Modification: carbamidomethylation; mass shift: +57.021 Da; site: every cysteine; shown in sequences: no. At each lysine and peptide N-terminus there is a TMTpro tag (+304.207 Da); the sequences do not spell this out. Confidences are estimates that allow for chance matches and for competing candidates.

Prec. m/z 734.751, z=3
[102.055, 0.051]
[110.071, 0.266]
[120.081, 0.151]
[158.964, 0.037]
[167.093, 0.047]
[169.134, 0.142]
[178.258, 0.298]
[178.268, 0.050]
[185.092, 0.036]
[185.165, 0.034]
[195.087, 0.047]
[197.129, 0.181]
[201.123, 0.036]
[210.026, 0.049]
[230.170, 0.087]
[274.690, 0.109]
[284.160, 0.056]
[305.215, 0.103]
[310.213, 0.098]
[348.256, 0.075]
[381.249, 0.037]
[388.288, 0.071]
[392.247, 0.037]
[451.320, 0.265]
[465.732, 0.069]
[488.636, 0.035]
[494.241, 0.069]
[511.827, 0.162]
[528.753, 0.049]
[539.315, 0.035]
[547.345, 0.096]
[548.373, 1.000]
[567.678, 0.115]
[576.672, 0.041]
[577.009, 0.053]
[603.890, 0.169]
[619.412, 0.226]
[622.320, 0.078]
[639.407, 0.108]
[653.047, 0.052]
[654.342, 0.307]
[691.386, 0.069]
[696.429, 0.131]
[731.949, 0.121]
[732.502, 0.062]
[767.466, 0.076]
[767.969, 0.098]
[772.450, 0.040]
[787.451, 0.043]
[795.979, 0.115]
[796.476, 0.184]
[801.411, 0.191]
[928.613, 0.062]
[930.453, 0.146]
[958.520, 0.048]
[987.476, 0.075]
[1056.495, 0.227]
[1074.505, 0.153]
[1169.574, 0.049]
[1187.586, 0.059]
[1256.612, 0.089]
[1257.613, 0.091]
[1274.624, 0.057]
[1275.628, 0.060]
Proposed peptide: SFDFEGSLSPVIAPK 99%
Modified residues: only the fixed ones; Molecular formula: C90[13C]14H162N18[15N]4O29; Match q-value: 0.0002; From protein: Anaphase-promoting complex subunit 1 (Anapc1, P53995); Protein's organism: Mus musculus; Residues the ladder does not order: P10-I12
Explained peaks: 451.320 y1 | 548.373 y2 | 274.690 y2++ | 619.412 y3 | 928.613 y6 | 392.247 b1 | 539.315 b2 | 654.342 b3 | 801.411 b4 | 930.453 b5 | 987.476 b6 | 1074.505 b7 | 1187.586 b8 | 1274.624 b9 | 1056.495 b7-H2O | 1169.574 b8-H2O | 1256.612 b9-H2O | 169.134 internal PV-CO | 185.092 internal SP | 197.129 internal PV | 201.123 internal SL | 284.160 internal SPV | 310.213 internal PVI | 381.249 internal PVIA | 102.055 imm. E | 120.081 imm. F | 305.215 tag ion | 1257.613 b9-H2O 13C | 1275.628 b9 13C

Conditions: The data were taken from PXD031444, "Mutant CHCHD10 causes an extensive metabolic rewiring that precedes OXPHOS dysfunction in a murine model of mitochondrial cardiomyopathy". Species: Mus musculus. Conditions of this sample: material: heart. Digested with trypsin. Spectra were recorded on Orbitrap Fusion Lumos using HCD fragmentation.